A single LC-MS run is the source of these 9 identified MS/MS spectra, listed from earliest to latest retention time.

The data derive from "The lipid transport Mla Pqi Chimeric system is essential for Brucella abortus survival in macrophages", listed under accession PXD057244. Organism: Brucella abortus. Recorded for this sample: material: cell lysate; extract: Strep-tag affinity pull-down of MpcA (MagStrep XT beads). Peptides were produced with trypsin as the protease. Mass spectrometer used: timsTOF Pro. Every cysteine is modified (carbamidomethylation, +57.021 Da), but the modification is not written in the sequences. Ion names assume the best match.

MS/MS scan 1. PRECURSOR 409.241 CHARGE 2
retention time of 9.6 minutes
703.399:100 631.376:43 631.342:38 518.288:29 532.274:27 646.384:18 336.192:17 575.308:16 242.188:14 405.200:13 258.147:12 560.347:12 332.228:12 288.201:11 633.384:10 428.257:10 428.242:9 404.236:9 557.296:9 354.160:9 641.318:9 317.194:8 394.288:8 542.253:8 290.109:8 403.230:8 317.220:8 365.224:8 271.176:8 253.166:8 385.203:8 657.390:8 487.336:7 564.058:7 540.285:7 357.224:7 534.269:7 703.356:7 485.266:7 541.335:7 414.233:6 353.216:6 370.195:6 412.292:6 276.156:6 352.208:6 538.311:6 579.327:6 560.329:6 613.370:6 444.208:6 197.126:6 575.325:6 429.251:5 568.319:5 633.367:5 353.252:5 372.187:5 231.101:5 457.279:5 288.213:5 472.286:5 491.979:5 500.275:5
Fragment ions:
631.376	y6
336.192	b7^2
258.147	b3
560.347	y5
332.228	y3
613.370	y6-H2O
Call: SVADLKGK (confidence 0.90)
Bonds covered: 4 of 7 | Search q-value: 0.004 | Organism: Brucella abortus
Likely interfering peptide: LGKLEEK (2+, m/z 408.75): y2 276.156, y3 405.200, b4 412.292, y4 518.288, b5 541.335, y5 646.384, y6 703.399

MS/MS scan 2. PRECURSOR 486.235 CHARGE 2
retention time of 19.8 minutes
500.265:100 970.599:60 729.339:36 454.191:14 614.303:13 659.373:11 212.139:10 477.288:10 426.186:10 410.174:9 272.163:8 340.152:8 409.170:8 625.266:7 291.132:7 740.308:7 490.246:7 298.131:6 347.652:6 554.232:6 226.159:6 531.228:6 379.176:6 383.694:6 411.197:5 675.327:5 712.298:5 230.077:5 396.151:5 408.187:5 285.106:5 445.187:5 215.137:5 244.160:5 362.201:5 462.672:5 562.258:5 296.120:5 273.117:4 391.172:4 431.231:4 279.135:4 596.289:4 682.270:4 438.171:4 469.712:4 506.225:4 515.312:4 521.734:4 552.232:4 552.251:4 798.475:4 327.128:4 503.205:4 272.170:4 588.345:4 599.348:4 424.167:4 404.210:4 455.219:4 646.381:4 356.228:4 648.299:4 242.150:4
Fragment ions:
500.265	y4
729.339	y6
454.191	b4-H2O
614.303	y5
340.152	b3-H2O
712.298	y6-NH3
215.137	a2
552.232	b5-NH3
327.128	internal-DNP
272.170	y2
Call: ELDNPMPR (confidence 0.99)
Bonds covered: 4 of 7 | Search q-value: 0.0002 | Organism: Brucella abortus

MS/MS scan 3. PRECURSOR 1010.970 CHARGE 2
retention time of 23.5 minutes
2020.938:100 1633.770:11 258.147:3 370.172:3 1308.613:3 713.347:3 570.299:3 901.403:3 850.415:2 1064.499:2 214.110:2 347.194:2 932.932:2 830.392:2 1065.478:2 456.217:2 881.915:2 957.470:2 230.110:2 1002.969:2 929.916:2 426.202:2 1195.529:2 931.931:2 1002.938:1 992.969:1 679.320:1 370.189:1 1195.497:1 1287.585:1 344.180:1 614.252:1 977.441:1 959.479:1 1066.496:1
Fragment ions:
2020.938	p
1633.770	y14
258.147	y2-H2O
370.172	b4-H2O
1308.613	y11
713.347	b7
347.194	y3
830.392	y7-H2O
957.470	b9
1195.529	y10
931.931	y16^2
977.441	y8
Call: SATQPEVIMSEDEKEAEK (confidence 0.90)
Bonds covered: 7 of 17 | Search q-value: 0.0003 | Organism: Brucella abortus

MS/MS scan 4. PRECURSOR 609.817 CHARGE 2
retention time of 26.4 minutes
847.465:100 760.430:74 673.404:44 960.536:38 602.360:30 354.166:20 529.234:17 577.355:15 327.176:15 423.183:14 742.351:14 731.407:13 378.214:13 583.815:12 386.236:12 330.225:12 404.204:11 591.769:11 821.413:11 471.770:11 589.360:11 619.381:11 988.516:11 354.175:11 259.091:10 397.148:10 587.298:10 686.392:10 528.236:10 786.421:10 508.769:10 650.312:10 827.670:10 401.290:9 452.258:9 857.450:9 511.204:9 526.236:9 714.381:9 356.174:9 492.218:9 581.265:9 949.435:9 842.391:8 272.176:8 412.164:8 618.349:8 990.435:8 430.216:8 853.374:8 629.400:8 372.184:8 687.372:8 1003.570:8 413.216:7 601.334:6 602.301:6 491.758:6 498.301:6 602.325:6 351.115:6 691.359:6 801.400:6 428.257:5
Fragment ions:
847.465	y8
760.430	y7
673.404	y6
960.536	y9
602.360	y5
354.166	b3-H2O
471.770	y9-H2O^2
259.091	b2
528.236	b5-H2O
401.290	y3
372.184	b3
498.301	y4-NH3
Call: EELSSASNIIR (confidence 0.99)
Bonds covered: 6 of 10 | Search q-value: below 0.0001 | Organism: Brucella abortus

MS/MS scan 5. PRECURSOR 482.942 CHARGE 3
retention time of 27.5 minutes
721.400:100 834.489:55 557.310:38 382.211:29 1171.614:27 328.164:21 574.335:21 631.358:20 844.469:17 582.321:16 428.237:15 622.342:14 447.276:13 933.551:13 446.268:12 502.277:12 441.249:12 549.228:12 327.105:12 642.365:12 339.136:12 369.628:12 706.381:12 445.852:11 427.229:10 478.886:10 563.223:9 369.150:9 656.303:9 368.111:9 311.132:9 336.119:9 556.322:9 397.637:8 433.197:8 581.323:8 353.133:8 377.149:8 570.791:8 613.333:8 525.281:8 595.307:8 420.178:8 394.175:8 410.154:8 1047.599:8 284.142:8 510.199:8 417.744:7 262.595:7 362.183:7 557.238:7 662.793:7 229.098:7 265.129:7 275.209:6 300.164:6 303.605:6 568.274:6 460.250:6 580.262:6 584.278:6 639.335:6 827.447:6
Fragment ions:
721.400	y6
834.489	y7
557.310	y5-NH3
382.211	b4-H2O
328.164	internal-VNN
574.335	y5
622.342	y11-NH3^2
933.551	y8
446.268	y4
441.249	internal-NNVL
427.229	internal-VVNN
581.323	y10^2
613.333	b6
1047.599	y9
417.744	y7^2
275.209	y2
Call: SVVNNVLFQGNKK (confidence 0.99)
Bonds covered: 8 of 12 | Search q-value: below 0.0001 | Organism: Brucella abortus

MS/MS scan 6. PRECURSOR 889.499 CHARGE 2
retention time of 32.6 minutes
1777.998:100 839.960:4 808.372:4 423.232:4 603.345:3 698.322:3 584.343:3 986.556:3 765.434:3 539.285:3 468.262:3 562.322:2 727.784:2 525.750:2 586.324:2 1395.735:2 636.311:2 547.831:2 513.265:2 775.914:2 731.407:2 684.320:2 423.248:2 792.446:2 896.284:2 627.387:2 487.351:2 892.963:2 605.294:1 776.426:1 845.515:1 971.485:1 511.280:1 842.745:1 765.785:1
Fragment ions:
1777.998	p
839.960	y16^2
423.232	b9-H2O^2
603.345	y5
584.343	b6
986.556	y9
562.322	y10^2
586.324	y5-NH3
775.914	y15^2
731.407	y6
792.446	b8
Call: VKGVEAAHAALQIVSER (confidence 0.90)
Bonds covered: 7 of 16 | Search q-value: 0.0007 | Organism: Brucella abortus

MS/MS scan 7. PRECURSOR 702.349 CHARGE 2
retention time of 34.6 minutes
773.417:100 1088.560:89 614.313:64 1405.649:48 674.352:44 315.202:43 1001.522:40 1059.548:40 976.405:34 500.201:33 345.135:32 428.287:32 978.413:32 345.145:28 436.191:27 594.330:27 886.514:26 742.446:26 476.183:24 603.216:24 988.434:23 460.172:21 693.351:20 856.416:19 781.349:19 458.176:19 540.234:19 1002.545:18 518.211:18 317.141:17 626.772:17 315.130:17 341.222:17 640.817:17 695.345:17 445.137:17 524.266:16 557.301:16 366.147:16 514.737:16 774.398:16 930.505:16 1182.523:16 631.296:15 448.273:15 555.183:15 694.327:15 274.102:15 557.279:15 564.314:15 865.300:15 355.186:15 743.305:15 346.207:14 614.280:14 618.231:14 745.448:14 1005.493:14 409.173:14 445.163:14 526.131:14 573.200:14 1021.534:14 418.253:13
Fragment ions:
773.417	y7
1088.560	y10
674.352	y6
1001.522	y9
500.201	b5-H2O
886.514	y8
693.351	p-H2O^2
518.211	b5
631.296	b6
346.207	y3
Call: ESVSDIVEQAAQK (confidence 0.90)
Bonds covered: 6 of 12 | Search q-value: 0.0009 | Organism: Brucella abortus

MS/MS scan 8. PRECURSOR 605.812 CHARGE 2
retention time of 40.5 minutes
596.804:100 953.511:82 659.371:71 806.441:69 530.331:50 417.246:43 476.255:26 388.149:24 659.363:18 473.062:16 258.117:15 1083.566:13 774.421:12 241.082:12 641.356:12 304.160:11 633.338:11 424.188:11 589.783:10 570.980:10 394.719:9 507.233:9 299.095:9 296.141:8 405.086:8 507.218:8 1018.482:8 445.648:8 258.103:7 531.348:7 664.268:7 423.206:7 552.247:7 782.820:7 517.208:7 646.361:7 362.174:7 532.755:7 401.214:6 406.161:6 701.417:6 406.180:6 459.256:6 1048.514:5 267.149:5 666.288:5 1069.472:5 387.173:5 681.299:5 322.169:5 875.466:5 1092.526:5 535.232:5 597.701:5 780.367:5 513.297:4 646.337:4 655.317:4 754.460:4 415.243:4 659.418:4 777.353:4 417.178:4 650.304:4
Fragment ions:
596.804	p-H2O^2
953.511	y7
659.371	y5
806.441	y6
530.331	y4
417.246	y3
388.149	b3-NH3
241.082	b2-NH3
641.356	y5-H2O
304.160	y2
424.188	internal-EFF
394.719	y6-H2O^2
1018.482	b8-H2O
664.268	b5-NH3
552.247	b4
387.173	b3-H2O
681.299	b5
513.297	y4-NH3
777.353	b6-NH3
Call: QEFFEIIER (confidence 0.99)
Bonds covered: 6 of 8 | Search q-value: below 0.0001 | Organism: Brucella abortus

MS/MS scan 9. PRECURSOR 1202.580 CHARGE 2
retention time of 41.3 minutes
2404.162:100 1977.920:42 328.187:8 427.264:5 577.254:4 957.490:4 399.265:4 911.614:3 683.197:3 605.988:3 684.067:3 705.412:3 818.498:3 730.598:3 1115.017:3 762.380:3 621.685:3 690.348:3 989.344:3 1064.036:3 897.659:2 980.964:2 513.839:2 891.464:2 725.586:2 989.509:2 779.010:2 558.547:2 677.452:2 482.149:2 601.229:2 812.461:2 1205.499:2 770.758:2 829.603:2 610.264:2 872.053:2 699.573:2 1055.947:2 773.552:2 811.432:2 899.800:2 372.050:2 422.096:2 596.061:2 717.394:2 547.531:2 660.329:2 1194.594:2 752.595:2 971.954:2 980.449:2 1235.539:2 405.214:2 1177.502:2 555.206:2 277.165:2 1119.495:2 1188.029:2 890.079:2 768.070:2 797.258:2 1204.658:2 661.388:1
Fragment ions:
2404.162	p
1977.920	y18
328.187	b3
577.254	y5
957.490	b9
690.348	y6
980.964	y18-NH3^2
980.449	y18-H2O^2
405.214	y3
Call: VDLVPGQTFTLDNNEALGDETR (confidence 0.90)
Bonds covered: 6 of 21 | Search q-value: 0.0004 | Organism: Brucella abortus